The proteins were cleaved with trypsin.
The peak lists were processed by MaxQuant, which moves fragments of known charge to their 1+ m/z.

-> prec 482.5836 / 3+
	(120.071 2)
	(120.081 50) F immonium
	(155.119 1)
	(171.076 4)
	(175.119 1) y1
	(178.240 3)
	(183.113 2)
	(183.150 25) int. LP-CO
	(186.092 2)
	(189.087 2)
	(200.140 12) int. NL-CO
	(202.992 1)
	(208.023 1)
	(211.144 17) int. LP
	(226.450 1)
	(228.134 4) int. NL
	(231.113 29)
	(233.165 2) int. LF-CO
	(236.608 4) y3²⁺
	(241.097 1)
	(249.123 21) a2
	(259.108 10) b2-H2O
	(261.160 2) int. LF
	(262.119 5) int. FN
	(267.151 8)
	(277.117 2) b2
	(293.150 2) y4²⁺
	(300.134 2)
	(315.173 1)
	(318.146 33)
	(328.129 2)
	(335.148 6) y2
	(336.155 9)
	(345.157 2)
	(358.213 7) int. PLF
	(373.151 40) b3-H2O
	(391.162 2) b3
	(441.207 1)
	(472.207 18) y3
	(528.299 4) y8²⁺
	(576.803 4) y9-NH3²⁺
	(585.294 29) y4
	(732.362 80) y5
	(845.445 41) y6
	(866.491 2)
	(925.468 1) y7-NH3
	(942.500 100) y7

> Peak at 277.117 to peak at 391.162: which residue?
It works out to 114.045, which fits asparagine (N) (residue mass 114.043).

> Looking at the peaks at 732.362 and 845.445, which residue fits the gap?
The peaks are 113.083 apart, matching leucine or isoleucine (L/I) with residue mass 113.084.

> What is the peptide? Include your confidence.
EFNLPLFLHC(+57.02)R [confident, 99%]

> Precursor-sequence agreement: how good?
Against the calculated m/z of 482.5835, the error is +0.3 ppm.